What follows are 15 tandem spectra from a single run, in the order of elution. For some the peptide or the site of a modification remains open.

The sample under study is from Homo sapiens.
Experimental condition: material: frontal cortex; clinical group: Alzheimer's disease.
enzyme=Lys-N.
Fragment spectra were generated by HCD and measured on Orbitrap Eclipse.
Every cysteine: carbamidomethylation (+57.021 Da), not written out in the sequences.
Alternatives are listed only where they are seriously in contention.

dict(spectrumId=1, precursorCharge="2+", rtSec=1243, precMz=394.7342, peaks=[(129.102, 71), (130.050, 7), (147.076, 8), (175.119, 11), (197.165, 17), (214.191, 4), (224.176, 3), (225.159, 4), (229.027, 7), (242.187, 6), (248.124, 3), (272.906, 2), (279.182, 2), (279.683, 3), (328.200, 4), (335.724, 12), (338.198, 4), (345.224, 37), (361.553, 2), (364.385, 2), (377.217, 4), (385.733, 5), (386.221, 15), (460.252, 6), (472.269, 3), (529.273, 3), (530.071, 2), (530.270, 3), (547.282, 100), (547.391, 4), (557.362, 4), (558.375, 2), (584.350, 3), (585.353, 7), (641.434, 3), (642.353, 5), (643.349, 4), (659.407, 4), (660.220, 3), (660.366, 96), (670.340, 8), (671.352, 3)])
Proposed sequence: KLSDGIR
ID confidence: moderate, 75%
Competing matches: KLSDGRL - very low, 20%
The fragments do not clearly separate these candidates.
Ion assignments (best match): y1 (175.119) | a2 (214.191) | b2-H2O (224.176) | b2-NH3 (225.159) | b2 (242.187) | y3-NH3 (328.200) | y3 (345.224) | precursor-H2O^2+ (385.733) | precursor-NH3^2+ (386.221) | y4 (460.252) | y5-H2O (529.273) | y5 (547.282) | y6-H2O (642.353) | y6 (660.366)

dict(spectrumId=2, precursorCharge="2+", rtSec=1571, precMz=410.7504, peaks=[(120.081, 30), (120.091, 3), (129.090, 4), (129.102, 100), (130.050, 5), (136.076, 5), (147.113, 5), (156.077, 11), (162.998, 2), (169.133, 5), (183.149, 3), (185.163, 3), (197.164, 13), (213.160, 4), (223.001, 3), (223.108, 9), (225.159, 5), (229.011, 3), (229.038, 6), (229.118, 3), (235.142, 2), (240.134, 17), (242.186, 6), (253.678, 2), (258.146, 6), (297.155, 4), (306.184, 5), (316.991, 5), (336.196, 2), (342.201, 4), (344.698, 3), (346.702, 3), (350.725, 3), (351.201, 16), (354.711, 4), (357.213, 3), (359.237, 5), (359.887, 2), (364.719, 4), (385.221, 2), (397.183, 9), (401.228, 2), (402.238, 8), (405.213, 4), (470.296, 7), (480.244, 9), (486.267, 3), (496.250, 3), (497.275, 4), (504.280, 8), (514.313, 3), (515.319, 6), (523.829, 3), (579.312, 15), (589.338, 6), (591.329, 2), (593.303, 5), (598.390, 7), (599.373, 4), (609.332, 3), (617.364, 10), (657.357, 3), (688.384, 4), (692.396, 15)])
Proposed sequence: KLVEKFG
ID confidence: high, 95%
Ion assignments: immonium F (120.081) | y2 (223.108) | b2-NH3 (225.159) | b2 (242.186) | internal-LVE (342.201) | y6^2+ (346.702) | y3 (351.201) | internal-VEK (357.213) | b6-NH3^2+ (364.719) | precursor-NH3^2+ (402.238) | internal-EKF (405.213) | b4 (470.296) | y4 (480.244) | internal-VEKF (504.280) | y5 (579.312) | b5 (598.390) | y6 (692.396)

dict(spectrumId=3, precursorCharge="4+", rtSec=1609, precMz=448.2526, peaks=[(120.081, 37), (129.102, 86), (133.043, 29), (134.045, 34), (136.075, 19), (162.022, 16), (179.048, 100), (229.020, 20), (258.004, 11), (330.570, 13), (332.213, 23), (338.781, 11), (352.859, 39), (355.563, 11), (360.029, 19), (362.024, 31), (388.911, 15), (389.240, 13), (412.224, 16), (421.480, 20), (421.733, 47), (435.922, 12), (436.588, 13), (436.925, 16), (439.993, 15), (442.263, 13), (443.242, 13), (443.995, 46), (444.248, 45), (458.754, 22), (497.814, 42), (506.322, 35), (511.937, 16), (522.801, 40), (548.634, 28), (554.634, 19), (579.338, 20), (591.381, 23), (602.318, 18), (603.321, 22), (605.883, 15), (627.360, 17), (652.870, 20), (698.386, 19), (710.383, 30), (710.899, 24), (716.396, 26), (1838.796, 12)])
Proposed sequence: KELDFIKRQEAERK
ID confidence: very high, 99%
Ion assignments: immonium F (120.081) | y1-H2O (129.102) | precursor-NH3^4+ (443.995) | precursor-NH3^4+ M+1 (444.248) | y7^2+ (458.754) | y8^2+ (522.801) | b13^3+ (548.634) | y13^3+ (554.634) | y9^2+ (579.338) | y10^2+ (652.870) | y11^2+ (710.383)

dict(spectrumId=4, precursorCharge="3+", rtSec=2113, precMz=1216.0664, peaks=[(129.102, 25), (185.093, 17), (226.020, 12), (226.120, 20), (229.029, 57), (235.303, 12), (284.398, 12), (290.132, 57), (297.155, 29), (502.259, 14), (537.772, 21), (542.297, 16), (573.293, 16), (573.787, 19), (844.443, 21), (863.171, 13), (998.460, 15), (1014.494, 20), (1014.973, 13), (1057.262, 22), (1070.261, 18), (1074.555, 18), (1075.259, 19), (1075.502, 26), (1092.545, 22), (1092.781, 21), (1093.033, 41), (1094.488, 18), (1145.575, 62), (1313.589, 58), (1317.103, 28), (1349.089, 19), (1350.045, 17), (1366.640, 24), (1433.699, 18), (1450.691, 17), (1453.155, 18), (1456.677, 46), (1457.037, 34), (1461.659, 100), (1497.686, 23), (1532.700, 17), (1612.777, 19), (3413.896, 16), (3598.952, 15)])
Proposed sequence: none found

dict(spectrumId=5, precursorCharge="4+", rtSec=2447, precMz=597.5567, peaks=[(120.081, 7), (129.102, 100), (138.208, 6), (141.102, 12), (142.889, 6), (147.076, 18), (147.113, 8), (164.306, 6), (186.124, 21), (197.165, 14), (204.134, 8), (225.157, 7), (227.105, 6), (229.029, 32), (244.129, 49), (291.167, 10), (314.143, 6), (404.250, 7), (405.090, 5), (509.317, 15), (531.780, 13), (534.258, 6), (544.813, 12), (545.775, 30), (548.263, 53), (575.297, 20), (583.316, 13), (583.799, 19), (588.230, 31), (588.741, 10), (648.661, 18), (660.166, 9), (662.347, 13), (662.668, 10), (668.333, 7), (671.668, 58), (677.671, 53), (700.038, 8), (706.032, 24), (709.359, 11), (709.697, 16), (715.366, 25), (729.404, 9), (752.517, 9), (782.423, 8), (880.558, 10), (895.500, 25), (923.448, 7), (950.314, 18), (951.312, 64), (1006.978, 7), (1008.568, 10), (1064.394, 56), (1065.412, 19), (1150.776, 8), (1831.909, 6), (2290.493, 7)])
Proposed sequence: no confident match

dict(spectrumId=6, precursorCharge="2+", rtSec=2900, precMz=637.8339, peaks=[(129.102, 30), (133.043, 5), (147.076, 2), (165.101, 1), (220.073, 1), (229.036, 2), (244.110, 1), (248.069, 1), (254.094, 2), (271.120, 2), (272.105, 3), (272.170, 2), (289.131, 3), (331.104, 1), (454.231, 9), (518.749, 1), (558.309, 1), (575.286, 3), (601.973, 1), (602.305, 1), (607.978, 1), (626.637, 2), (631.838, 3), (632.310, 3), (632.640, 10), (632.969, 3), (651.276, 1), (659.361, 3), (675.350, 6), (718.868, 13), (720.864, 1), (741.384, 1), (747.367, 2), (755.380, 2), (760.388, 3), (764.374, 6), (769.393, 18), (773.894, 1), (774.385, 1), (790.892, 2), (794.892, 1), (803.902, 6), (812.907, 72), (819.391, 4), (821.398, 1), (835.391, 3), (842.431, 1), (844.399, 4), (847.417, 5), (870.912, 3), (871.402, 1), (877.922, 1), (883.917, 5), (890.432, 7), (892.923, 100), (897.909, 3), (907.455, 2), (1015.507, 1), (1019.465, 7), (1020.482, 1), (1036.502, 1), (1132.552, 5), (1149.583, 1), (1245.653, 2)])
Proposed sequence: none found

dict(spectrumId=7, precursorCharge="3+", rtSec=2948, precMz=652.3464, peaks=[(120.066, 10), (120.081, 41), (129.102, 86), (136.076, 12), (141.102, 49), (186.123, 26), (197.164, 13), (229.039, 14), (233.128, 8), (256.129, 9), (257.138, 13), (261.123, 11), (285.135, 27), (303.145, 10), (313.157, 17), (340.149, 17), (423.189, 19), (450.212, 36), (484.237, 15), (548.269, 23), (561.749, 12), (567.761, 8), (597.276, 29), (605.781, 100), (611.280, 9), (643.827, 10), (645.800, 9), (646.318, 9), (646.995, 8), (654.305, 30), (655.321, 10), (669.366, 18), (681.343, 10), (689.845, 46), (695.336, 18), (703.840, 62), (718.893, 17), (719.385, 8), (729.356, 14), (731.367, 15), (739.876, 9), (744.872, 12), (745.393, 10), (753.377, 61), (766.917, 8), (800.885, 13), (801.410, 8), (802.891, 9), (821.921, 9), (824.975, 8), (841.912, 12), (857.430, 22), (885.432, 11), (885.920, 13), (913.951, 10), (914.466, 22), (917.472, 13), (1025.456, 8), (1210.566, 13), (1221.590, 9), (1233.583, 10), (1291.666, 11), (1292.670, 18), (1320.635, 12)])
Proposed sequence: KLLSAERAVTGYKDPYSG
ID confidence: low, 60%
Competing matches: another sequence or form - low, 40%
Ion assignments: immonium Y (136.076) | y4 (423.189) | b14^2+ (766.917) | y15^2+ (800.885) | y16^2+ (857.430) | y17^2+ (913.951)

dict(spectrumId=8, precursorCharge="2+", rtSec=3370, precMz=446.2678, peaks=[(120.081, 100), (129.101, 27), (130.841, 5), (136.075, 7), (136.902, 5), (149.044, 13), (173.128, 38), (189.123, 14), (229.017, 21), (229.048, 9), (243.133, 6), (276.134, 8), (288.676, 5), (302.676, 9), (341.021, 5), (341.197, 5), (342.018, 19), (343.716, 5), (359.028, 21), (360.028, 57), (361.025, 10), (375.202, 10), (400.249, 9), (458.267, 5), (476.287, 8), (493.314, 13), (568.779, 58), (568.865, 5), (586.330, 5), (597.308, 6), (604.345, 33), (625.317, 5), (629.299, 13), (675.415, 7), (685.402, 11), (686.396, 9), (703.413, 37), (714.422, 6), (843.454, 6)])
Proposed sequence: KTVFQVVA
ID confidence: low, 50%
Competing matches: KFALGSVVA - very low, 15%; another sequence or form - very low, 35%
The fragments do not clearly separate these candidates.
Ion assignments (best match): immonium F (120.081) | y2 (189.123) | b5^2+ (302.676) | internal-VFQ (375.202) | b4 (476.287) | b5-H2O (586.330) | b5 (604.345) | a6 (675.415) | b6-H2O (685.402) | b6 (703.413)

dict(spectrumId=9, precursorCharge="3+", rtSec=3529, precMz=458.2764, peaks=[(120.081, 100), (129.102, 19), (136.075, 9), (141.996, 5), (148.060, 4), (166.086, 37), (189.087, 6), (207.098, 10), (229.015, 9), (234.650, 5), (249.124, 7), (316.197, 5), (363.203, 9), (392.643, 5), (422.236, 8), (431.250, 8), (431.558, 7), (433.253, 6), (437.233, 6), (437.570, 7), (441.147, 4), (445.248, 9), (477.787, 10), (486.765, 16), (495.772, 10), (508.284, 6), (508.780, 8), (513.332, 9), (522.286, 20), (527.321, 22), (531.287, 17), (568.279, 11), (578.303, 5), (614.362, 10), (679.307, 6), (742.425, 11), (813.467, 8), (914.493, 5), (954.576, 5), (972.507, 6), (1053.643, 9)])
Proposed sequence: KTLDNRILVITS
ID confidence: high, 90%
Ion assignments: y2-H2O (189.087) | y2 (207.098) | b8^2+ (477.787) | b9^2+ (527.321) | b8 (954.576) | b9 (1053.643)

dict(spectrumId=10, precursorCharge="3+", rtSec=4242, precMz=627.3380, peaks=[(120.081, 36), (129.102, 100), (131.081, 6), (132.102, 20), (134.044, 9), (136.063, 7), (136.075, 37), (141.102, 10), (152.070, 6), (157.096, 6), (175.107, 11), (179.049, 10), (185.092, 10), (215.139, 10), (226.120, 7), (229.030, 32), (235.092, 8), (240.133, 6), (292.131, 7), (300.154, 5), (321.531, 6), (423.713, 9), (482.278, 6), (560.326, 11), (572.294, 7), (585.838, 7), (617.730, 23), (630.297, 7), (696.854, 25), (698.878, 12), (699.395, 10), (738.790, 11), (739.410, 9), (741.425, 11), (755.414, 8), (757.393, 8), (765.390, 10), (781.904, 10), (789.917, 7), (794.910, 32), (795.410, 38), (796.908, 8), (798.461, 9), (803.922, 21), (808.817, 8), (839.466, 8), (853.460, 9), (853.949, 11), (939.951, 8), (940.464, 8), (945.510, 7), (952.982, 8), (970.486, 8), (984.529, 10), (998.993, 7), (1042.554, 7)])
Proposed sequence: KNFGLYNERVGNLTVVG
ID confidence: high, 90%
Ion assignments: immonium F (120.081) | immonium Y (136.075) | y2 (175.107) | b2-NH3 (226.120) | b5 (560.326) | b12^2+ (696.854) | y8-NH3 (741.425) | b14-H2O^2+ (794.910) | b14-NH3^2+ (795.410) | b14^2+ (803.922) | b15^2+ (853.460)

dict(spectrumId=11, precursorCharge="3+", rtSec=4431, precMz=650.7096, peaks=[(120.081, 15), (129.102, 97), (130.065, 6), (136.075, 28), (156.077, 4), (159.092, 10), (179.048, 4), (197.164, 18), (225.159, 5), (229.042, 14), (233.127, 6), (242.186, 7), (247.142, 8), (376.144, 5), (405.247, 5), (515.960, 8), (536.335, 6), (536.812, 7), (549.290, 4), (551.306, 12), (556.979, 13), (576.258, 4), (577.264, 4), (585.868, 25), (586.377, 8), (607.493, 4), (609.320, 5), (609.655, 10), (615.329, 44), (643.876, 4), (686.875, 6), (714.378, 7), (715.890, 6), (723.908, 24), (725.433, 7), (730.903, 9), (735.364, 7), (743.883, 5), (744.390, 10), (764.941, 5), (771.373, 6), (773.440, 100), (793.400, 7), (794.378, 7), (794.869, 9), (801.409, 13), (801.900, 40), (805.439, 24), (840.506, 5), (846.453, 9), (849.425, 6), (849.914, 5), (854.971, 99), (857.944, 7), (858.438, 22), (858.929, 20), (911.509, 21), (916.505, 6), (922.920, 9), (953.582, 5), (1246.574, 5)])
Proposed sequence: KIYPYDSLIVTNRIRV
ID confidence: high, 90%
Ion assignments: immonium Y (136.075) | b2-NH3 (225.159) | b2 (242.186) | b3 (405.247) | y13^3+ (515.960) | y10^2+ (585.868) | y13^2+ (773.440) | y7-NH3 (840.506) | y14-NH3^2+ (846.453) | y14^2+ (854.971) | y15^2+ (911.509) | y8-NH3 (953.582)

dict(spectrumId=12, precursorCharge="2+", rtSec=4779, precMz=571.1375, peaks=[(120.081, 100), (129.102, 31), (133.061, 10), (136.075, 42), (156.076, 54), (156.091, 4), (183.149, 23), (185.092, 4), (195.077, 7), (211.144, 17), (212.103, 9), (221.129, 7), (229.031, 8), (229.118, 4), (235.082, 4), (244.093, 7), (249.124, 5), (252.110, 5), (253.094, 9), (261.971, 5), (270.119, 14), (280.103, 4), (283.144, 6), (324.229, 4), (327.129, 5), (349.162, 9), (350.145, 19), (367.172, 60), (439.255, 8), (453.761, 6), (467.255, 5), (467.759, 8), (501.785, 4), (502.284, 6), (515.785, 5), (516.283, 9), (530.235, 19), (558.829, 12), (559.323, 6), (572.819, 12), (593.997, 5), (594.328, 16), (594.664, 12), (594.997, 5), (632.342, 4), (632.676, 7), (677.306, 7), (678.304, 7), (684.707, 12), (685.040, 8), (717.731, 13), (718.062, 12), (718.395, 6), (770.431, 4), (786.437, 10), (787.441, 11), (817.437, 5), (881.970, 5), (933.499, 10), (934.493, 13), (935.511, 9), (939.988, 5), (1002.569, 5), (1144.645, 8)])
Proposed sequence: no reliable match
Seems to contain ions of: KKLGTEEFPLIDQTFYPNH (4+, m/z 570.04): y1 (156.076) | y2 (270.119) | y3 (367.172) | y4 (530.235) | y5 (677.306) | b7 (786.437) | b8 (933.499)

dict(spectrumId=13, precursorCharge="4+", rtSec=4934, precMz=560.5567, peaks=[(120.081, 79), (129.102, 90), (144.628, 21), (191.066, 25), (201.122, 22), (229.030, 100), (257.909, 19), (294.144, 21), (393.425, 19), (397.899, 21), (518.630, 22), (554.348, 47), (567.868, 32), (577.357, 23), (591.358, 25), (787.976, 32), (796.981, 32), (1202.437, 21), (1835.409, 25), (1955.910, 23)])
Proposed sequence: unidentified

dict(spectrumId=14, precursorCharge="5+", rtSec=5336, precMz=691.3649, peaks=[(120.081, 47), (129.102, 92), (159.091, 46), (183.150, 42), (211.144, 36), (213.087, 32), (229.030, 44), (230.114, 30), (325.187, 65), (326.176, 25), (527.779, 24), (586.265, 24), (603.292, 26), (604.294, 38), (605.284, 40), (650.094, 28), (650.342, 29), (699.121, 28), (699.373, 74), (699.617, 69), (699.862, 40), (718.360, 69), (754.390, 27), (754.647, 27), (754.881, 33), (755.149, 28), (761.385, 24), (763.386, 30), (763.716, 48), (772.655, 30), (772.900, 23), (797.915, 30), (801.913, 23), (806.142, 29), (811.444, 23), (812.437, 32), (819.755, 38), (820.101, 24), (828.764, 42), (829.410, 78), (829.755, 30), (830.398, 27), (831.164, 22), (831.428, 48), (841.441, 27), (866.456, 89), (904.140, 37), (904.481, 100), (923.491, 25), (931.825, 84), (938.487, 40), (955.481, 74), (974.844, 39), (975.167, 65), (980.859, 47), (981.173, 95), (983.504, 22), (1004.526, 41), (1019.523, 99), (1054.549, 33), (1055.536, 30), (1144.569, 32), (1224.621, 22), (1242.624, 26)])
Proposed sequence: no confident match

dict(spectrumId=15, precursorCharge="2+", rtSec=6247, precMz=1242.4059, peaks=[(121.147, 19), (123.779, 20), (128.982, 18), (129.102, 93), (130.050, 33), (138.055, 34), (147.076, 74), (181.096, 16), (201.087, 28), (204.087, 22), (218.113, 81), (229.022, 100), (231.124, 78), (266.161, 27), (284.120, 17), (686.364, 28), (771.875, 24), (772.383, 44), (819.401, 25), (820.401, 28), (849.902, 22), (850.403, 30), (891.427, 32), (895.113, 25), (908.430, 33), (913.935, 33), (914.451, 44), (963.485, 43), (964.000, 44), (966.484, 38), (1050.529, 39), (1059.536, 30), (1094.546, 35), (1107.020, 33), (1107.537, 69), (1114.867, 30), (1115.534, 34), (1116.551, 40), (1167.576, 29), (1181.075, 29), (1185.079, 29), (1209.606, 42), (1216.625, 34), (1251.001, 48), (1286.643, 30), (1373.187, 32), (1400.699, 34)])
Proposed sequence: no peptide assigned